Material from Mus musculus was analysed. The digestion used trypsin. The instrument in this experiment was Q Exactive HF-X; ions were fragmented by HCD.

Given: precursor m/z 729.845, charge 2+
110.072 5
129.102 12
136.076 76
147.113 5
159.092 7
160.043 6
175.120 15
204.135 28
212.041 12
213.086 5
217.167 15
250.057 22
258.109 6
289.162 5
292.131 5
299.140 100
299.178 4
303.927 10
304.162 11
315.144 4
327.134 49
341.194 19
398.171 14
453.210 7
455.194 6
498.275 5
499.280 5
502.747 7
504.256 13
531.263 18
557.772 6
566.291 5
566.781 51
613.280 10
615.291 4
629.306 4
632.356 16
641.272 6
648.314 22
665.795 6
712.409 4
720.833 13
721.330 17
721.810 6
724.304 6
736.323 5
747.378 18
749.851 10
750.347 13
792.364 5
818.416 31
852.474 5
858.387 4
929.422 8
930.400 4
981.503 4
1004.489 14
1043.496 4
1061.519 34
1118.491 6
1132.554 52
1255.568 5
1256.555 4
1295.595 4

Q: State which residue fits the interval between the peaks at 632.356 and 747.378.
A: Gap: 115.022 | Match: aspartate (D) | Residue mass: 115.027

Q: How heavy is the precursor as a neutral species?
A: From (m/z − 1.00728) × 2 we get 1457.675 Da.

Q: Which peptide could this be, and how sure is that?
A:
  YYAGWADKYHGK (99%)

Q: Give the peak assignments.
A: {"299.140": "a2", "136.076": "imm(Y)", "1132.554": "y10", "566.781": "y10++", "327.134": "b2", "1061.519": "y9", "818.416": "y7", "204.135": "y2", "648.314": "y11++", "341.194": "y3", "531.263": "y9++", "747.378": "y6", "721.330": "prec-NH3++", "632.356": "y5", "398.171": "b3", "1004.489": "y8", "504.256": "y4", "720.833": "prec-H2O++", "129.102": "y1-H2O", "613.280": "a5", "502.747": "y8++", "159.092": "imm(W)", "557.772": "y10-H2O++", "455.194": "b4", "1118.491": "b9", "641.272": "b5", "147.113": "y1", "292.131": "internal-YAG", "110.072": "imm(H)", "1255.568": "b10", "1043.496": "y9-H2O", "315.144": "internal-AGW"}

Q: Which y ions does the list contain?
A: y1, y2, y3, y4, y5, y6, y7, y8, y9, y10 and y11.